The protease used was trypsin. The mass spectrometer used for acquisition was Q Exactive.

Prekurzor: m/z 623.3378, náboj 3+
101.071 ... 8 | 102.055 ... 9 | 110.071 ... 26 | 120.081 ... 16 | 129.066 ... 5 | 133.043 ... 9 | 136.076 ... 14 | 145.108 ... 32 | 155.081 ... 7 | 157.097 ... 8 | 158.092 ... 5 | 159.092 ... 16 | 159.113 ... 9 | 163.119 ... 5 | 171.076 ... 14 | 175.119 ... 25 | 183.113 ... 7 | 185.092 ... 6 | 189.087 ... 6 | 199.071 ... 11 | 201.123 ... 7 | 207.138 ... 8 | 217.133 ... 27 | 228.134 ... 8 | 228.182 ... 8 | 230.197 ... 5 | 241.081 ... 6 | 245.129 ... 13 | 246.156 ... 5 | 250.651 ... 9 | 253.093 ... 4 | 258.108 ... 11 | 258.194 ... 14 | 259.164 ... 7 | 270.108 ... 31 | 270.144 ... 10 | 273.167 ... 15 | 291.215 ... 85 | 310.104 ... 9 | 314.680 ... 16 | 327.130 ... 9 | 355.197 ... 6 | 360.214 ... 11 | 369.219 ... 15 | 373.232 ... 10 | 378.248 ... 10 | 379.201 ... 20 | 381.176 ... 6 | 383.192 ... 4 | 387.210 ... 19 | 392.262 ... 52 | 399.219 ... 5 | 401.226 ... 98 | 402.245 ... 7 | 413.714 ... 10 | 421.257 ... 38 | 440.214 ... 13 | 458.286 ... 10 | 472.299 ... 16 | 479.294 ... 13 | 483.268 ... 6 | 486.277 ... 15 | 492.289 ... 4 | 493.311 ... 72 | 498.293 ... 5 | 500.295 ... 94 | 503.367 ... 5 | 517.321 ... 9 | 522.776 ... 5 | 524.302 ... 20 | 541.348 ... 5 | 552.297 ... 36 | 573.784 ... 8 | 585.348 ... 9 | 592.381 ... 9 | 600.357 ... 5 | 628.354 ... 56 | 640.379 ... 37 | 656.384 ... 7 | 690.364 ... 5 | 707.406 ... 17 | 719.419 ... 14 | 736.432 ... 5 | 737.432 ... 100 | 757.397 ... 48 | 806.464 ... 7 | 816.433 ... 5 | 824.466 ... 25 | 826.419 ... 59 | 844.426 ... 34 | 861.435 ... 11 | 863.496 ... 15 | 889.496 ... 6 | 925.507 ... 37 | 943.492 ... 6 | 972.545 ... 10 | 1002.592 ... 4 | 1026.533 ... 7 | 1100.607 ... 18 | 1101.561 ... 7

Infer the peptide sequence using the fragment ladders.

The uncharged mass of the precursor at m/z 623.3378 (3+) is 1866.992 Da.

The y ladder begins at 19.018 (water plus a proton) and is read from the C-terminus:
y1 291.215: +272.197 = K(+144.10)
y2 392.262: +101.047 = T
y3 493.311: +101.049 = T
y4 640.379: +147.068 = F
y5 737.432: +97.053 = P
y6 824.466: +87.034 = S
y7 925.507: +101.041 = T
MH+ minus the last y ion: 942.49 = residues left unassigned

b series, N-terminal end first, starting from the mass of a proton (1.007):
b(n) 273.167: +272.160 = tentatively Q, or A + G, after taking off the terminal +144.10, order unknown
b(n) 401.226: +128.059 = Q
b(n) 500.295: +99.069 = V
b(n) 628.354: +128.059 = Q
b(n) 757.397: +129.043 = E
b(n) 844.426: +87.029 = S
b(n) 943.492: +99.066 = V

Result: [272.160]QVQESVTSPFTTK[+144.1021], incomplete where a mass is shown.

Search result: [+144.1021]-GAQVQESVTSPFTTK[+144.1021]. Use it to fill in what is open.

Gap 272.160 -> [+144.1021]-GA (272.161)
Calculated mass 1866.993 Da; observed 1866.992 Da.

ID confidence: high, 99%
Annotated peaks: 101.071 imm Q; 102.055 imm E; 120.081 imm F; 145.108 whole tag; 157.097 internal SP-CO; 171.076 internal TS-H2O; 183.113 internal VT-H2O; 185.092 internal SP; 189.087 internal TS; 201.123 internal VT; 217.133 internal PF-CO; 228.134 internal QV; 245.129 internal PF; 258.108 internal QE; 273.167 b2; 291.215 y1; 360.214 y5-H2O++; 369.219 y5++; 373.232 a3; 392.262 y2; 401.226 b3; 472.299 a4; 483.268 b4-NH3; 493.311 y3; 500.295 b4; 600.357 a5; 628.354 b5; 640.379 y4; 719.419 y5-H2O; 737.432 y5; 757.397 b6; 816.433 a7; 824.466 y6; 826.419 b7-H2O; 844.426 b7; 925.507 y7; 943.492 b8; 1026.533 b9-H2O